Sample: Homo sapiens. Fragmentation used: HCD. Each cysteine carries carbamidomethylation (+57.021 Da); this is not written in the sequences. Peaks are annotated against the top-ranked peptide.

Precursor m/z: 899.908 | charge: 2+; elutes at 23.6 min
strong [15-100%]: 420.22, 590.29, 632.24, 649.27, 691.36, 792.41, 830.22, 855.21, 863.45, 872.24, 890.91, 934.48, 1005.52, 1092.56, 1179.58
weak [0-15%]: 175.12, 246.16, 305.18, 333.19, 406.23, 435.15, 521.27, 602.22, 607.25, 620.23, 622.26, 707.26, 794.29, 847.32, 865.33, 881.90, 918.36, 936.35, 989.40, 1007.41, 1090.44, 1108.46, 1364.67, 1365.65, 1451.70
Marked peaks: 590.29: y13++, 691.36: y7, 792.41: y8, 934.48: y10, 890.91: precursor-H2O++, 1179.58: y13, 863.45: y9, 1092.56: y12, 1005.52: y11, 1108.46: b12, 1007.41: b11, 1090.44: b12-H2O, 620.23: b6, 847.32: b9-H2O, 865.33: b9, 989.40: b11-H2O, 435.15: b4, 406.23: y4, 602.22: b6-H2O, 918.36: b10-H2O, 1364.67: y15, 707.26: b7, 305.18: y3, 1451.70: y16, 794.29: b8
Match: MSESGQSSAAATPSTTGTK [near certain, 99%]
Formula: C70H119N21O32S
Theoretical neutral mass: 1797.8051 Da
Share of listed intensity explained: 61%
Protein: C-Jun-amino-terminal kinase-interacting protein 3 (MAPK8IP3, Q9UPT6)
Residues: 254-272
Organism: Homo sapiens
Observed mass: 1797.801 Da